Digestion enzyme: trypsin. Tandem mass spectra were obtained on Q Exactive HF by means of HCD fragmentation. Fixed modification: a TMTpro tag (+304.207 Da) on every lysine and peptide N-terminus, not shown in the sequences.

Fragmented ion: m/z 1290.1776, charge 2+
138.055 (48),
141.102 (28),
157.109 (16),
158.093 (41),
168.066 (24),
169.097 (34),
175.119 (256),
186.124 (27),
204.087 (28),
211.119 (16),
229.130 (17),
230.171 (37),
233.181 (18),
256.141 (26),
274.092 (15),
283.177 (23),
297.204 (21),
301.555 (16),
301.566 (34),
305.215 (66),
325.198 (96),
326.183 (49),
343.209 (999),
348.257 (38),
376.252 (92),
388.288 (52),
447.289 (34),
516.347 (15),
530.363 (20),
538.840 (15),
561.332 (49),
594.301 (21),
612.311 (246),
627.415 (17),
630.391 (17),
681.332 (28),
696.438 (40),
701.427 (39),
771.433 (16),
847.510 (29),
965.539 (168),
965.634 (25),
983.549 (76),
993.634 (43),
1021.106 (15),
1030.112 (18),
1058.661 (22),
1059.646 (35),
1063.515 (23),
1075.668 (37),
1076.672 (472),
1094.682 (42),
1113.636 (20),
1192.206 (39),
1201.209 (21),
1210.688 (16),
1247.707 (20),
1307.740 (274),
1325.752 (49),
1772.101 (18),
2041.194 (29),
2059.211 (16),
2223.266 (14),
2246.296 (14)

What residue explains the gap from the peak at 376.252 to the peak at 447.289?
gap=71.037; residue=alanine (A); residue mass=71.037

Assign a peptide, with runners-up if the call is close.
AANKT(+79.97)PPKS(+79.97)PGDPAR
Est. probability: 0.90
Also possible: nothing close

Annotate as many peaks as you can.
175.119	y1+ +R
343.209	y3+ +PA
612.311	y6+ +PGD
376.252	b1+ +A
447.289	b2+ +A
561.332	b3+ +N
993.634	b4+ +K
157.109	y1-H2O+
158.093	y1-NH3+
229.130	y2-NH3+
325.198	y3-H2O+
326.183	y3-NH3+
594.301	y6-H2O+
681.332	y7-H3PO4+
1113.636	y8-H3PO4+
1210.688	y9-H3PO4+
1307.740	y10-H3PO4+
1076.672	b5-H3PO4+
348.257	a1+
965.634	a4+
141.102	internal PA-CO
169.097	internal PA
530.363	internal PK
627.415	internal PPK
305.215	tag ion

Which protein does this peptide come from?
Tubulin polymerization-promoting protein (Tppp, Q7TQD2), residues 11 to 25.

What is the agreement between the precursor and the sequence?
m/z calculated: 1290.1818. Resulting error: -3.3 ppm.

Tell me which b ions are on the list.
b1, b2, b3 and b4.

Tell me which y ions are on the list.
y1, y3 and y6.